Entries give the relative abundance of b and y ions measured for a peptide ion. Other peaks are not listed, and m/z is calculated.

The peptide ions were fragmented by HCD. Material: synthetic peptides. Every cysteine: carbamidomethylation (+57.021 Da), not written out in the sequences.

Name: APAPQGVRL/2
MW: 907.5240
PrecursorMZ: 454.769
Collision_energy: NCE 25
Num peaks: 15
132.102 2 y1
169.097 43 b2
240.134 39 b3
288.203 2 y2
335.206 82 y6^2
337.187 1 b4
370.724 25 y7^2
389.222 2 b8^2
419.251 61 y8^2
444.293 9 y4
465.246 2 b5
572.352 9 y5
669.404 100 y6
740.441 46 y7
837.494 6 y8

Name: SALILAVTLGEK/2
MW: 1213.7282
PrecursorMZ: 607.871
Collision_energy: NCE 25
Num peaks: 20
147.113 2 y1
159.076 12 b2
272.160 61 b3
276.155 2 y2
333.177 6 y3
385.245 33 b4
415.753 2 y8^2
446.261 5 y4
472.295 3 y9^2
498.329 10 b5
528.837 5 y10^2
547.309 12 y5
569.366 6 b6
646.377 24 y6
668.434 3 b7
717.414 64 y7
769.482 1 b8
830.498 100 y8
943.582 38 y9
1056.666 9 y10

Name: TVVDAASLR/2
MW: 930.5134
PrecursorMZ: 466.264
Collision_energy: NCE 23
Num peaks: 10
201.123 50 b2
300.192 7 b3
366.206 8 y7^2
375.235 3 y3
415.219 2 b4
446.272 7 y4
486.256 1 b5
517.309 10 y5
632.336 31 y6
731.405 100 y7

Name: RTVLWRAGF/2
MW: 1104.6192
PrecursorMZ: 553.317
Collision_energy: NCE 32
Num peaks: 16
166.086 100 y1
223.108 52 y2
258.156 8 b2
294.145 10 y3
328.698 14 b5^2
357.224 17 b3
406.748 63 b6^2
442.267 12 b7^2
450.246 12 y4
470.309 57 b4
470.777 29 b8^2
636.325 21 y5
656.388 38 b5
749.409 29 y6
848.478 45 y7
949.525 99 y8

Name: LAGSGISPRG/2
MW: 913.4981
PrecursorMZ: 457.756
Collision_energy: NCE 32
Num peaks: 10
185.128 22 b2
242.150 3 b3
329.193 7 y3
386.203 3 b5
416.225 24 y4
529.309 9 y5
586.331 22 y6
673.363 19 y7
730.384 100 y8
801.421 45 y9